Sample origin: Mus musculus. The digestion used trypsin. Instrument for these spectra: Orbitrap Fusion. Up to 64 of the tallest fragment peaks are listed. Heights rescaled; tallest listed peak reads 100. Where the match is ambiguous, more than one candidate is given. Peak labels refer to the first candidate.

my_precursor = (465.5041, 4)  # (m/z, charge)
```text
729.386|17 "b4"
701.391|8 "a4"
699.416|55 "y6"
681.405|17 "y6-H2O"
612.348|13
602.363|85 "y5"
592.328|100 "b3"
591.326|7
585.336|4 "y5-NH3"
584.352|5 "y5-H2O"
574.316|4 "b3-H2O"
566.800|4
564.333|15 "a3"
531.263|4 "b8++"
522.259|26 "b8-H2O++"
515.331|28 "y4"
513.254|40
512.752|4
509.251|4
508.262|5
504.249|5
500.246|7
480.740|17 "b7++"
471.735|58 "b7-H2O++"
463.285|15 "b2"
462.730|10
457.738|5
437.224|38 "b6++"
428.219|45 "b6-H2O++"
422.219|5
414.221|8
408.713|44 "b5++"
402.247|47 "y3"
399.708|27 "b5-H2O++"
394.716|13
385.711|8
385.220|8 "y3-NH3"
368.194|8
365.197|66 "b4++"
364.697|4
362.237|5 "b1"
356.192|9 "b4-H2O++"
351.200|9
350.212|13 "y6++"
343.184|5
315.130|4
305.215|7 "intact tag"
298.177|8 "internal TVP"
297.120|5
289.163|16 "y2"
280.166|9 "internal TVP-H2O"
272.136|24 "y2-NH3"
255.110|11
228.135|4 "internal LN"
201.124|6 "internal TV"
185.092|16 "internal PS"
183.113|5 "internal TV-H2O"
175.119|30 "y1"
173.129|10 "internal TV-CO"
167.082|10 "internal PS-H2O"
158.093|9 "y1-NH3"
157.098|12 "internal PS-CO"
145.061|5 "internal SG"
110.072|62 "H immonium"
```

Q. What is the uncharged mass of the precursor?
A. It comes to 1857.987 Da, via (m/z − 1.00728) × 4.

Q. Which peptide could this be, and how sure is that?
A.
1. [+304.2071]-GTEHSGSTVPSILNR | high